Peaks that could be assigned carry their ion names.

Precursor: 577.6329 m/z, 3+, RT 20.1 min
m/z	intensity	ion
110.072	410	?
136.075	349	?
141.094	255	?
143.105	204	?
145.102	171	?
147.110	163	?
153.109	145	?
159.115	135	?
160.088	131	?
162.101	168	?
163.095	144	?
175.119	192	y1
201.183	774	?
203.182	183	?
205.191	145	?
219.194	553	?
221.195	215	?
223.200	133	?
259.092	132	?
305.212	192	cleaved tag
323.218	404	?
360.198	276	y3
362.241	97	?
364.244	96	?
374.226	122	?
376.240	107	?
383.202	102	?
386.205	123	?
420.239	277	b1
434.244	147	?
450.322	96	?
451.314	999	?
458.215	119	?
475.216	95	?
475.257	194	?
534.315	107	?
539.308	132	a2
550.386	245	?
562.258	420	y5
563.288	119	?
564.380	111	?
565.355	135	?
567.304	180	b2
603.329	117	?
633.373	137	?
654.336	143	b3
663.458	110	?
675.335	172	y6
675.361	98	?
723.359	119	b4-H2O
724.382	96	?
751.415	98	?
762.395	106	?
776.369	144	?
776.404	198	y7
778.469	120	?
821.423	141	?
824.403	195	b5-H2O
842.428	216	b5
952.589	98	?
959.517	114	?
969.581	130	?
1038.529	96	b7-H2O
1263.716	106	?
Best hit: [iTRAQ8plex]-DFSSTITLSN[Deamidated]GQR, 98%
Elemental formula: C66[13C]7H119N20[15N]O27
Order not shown by the fragments: S4-T5, S9-N10, G11-Q12

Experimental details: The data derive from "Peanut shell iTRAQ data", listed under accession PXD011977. In terms of species, the sample is from Arachis hypogaea. Digestion of the proteins employed trypsin. Acquired on TripleTOF 5600.